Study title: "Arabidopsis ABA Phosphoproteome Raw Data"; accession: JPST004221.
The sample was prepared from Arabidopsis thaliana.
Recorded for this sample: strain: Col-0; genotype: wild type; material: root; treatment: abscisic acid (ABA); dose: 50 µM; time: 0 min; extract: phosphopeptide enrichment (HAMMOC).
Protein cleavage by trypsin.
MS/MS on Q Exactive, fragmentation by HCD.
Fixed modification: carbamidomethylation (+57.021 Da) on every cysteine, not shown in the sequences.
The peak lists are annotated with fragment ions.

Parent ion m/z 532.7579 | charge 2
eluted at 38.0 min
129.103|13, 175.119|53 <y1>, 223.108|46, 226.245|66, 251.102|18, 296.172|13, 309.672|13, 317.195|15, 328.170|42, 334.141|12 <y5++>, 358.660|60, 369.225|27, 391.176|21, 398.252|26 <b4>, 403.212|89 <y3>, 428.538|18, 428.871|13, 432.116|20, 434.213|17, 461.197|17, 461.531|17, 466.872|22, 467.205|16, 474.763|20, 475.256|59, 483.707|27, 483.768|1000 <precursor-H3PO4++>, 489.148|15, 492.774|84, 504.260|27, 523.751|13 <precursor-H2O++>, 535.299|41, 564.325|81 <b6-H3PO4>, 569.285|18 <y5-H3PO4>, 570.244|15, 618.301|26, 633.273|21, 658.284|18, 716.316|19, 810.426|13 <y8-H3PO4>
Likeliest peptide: RAGLPS[Phospho]PMR
Estimated confidence: very strong
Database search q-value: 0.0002